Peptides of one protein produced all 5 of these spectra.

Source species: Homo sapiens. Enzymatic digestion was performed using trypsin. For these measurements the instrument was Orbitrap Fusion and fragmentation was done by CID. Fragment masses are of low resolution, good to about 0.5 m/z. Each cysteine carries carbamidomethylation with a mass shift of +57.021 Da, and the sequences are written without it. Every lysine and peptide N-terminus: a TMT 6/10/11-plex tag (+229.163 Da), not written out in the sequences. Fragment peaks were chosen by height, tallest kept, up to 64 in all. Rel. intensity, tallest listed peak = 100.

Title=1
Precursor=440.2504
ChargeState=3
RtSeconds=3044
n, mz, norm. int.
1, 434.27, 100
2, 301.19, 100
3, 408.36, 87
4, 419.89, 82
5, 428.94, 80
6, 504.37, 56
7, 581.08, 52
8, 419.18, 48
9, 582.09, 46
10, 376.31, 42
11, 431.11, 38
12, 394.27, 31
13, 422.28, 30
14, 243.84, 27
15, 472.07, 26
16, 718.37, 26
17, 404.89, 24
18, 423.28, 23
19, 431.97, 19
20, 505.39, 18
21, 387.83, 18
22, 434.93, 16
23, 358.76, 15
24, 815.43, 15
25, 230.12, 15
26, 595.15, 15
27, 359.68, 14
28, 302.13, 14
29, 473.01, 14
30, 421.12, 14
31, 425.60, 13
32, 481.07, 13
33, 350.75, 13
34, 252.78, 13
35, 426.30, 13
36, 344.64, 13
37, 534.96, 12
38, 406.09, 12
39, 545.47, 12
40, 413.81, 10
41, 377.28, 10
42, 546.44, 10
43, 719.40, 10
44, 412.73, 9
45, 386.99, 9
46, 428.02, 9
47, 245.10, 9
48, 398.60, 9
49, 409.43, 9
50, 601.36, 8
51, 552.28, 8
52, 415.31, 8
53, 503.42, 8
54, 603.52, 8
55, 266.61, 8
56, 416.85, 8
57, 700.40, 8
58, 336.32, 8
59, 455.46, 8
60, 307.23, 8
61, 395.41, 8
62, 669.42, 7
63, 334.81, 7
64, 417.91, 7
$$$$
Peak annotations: 301.19: y3²⁺, 307.23: b4-H2O²⁺, 344.64: y4²⁺, 376.31: y1, 377.28: y1+i, 408.36: b6²⁺, 434.27: p-H2O³⁺, 503.42: b3, 504.37: y2, 505.39: y2+i, 601.36: y3, 700.40: b5-H2O, 718.37: b5, 719.40: b5+i, 815.43: b6
Leading candidate: DTGQSPQK
Match confidence: 95%

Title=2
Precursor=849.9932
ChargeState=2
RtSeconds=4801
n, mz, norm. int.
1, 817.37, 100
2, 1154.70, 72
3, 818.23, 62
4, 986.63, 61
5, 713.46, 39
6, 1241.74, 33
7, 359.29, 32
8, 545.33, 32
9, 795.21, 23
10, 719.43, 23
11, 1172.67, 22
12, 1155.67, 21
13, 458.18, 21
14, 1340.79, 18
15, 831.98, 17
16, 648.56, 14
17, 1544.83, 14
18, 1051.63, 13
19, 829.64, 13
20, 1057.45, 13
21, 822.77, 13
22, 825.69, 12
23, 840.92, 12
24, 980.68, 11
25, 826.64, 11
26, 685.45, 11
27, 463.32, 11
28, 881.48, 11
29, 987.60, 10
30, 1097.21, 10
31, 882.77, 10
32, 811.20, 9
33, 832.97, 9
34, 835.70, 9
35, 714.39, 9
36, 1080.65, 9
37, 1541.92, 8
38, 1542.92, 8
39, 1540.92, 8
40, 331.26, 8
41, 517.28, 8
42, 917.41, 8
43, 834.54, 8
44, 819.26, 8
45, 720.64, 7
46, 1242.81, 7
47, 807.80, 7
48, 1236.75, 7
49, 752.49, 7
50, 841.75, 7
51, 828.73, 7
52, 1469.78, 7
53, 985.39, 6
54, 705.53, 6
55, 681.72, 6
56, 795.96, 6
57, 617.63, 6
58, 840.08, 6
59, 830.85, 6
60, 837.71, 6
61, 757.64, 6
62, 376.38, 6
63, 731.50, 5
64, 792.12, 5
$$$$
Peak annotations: 331.26: a1, 359.29: b1, 376.38: y1, 458.18: b2, 463.32: y2, 517.28: a3, 545.33: b3, 648.56: y4, 685.45: a5, 713.46: b5, 714.39: b5+i, 719.43: y5, 840.92: p-H2O²⁺, 881.48: b7, 980.68: b8, 986.63: y8, 987.60: y8+i, 1051.63: b9, 1080.65: a10, 1154.70: y10, 1155.67: y10+i, 1236.75: b11, 1241.74: y11, 1242.81: y11+i, 1340.79: y12
Leading candidate: EVSPAPAVAGQSK
Match confidence: 99%

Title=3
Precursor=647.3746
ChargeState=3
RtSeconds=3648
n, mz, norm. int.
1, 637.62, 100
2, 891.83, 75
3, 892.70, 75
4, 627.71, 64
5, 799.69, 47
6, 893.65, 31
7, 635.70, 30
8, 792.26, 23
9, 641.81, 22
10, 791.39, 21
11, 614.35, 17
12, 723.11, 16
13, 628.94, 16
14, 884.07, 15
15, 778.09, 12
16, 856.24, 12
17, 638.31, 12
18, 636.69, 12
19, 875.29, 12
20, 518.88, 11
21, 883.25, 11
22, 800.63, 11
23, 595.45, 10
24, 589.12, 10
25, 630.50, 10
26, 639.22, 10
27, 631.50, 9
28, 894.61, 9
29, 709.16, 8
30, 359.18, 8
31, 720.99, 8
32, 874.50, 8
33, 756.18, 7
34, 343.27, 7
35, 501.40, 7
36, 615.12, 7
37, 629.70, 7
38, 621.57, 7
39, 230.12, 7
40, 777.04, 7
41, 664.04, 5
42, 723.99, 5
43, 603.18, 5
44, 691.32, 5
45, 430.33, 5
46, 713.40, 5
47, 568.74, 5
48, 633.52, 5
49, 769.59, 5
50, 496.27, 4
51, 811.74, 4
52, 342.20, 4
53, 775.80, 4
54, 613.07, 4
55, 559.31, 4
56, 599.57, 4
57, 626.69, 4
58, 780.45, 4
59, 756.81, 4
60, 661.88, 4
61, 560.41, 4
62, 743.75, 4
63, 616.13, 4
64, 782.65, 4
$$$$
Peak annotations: 343.27: b1, 359.18: y3, 430.33: b2, 496.27: y4, 501.40: b3, 614.35: b4, 664.04: y11²⁺, 723.11: b11²⁺, 791.39: b12²⁺, 799.69: y14²⁺
Leading candidate: LSAIAGSSGNKHPSR
Match confidence: 98%

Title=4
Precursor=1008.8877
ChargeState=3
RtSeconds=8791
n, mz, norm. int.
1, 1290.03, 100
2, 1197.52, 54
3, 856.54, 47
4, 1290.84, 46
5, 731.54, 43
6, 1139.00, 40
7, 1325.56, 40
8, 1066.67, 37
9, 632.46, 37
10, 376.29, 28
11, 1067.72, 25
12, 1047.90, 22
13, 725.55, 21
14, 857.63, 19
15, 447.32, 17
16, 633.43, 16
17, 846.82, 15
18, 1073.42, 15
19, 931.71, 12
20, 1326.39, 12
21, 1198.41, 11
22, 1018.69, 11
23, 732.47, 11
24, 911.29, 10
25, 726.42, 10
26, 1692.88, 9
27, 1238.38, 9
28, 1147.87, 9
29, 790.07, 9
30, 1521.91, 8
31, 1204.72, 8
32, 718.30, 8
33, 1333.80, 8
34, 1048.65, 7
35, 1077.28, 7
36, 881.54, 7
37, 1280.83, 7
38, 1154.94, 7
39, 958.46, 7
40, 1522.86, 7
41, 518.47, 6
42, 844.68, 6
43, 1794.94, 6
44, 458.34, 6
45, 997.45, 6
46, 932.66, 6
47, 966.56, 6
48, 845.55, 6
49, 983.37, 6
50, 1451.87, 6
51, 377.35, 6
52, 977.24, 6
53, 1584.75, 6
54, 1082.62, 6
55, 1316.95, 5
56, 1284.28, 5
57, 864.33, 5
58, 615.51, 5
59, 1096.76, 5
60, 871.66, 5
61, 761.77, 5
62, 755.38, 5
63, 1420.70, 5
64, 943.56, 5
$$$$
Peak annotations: 376.29: y1, 377.35: y1+i, 447.32: y2, 458.34: b2, 518.47: y3, 615.51: y4-NH3, 632.46: y4, 633.43: y4+i, 725.55: b5, 726.42: b5+i, 731.54: y5, 732.47: y5+i, 761.77: b13²⁺, 790.07: b14²⁺, 844.68: y6, 846.82: b15²⁺, 856.54: b6, 857.63: b6+i, 911.29: b16²⁺, 931.71: y7 or y16²⁺, 1018.69: y8, 1047.90: b18²⁺, 1048.65: b8-H2O, 1066.67: b8, 1067.72: b8+i, 1139.00: b20-H2O²⁺, 1147.87: b20²⁺, 1197.52: b21²⁺, 1204.72: y9, 1280.83: b23-H2O²⁺, 1284.28: y23²⁺, 1290.03: b23²⁺, 1325.56: b24²⁺, 1333.80: y10, 1521.91: b13, 1522.86: b13+i
Leading candidate: LDPGLMPLPDTAAGLEWSSLVNAAK
Match confidence: 99%

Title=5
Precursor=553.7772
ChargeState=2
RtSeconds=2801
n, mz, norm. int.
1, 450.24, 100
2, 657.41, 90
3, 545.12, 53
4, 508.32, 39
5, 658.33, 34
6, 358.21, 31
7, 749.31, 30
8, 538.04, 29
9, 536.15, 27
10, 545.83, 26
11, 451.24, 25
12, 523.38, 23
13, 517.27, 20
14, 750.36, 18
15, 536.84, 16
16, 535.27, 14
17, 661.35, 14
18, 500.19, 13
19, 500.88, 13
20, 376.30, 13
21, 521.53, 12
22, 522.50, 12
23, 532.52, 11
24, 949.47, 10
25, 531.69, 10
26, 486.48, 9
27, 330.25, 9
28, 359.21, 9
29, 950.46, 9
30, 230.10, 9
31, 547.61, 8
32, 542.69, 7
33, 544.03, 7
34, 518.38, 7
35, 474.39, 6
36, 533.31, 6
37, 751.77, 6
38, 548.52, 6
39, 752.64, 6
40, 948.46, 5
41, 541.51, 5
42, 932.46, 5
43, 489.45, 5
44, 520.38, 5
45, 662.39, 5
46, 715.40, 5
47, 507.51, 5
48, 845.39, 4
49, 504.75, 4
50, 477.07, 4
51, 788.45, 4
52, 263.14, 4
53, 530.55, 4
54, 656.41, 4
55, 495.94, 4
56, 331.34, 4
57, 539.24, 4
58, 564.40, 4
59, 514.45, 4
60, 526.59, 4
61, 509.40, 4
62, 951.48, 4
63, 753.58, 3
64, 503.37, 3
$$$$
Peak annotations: 330.25: a1, 358.21: b1, 359.21: b1+i, 450.24: y4, 451.24: y4+i, 514.45: a3, 545.12: p-H2O²⁺, 657.41: b4, 658.33: b4+i, 749.31: y7, 750.36: y7+i, 788.45: b5, 845.39: b6, 932.46: b7
Leading candidate: QPSDMGSR
Match confidence: 95%

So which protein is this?
Signal-induced proliferation-associated 1-like protein 3 (SIPA1L3, O60292).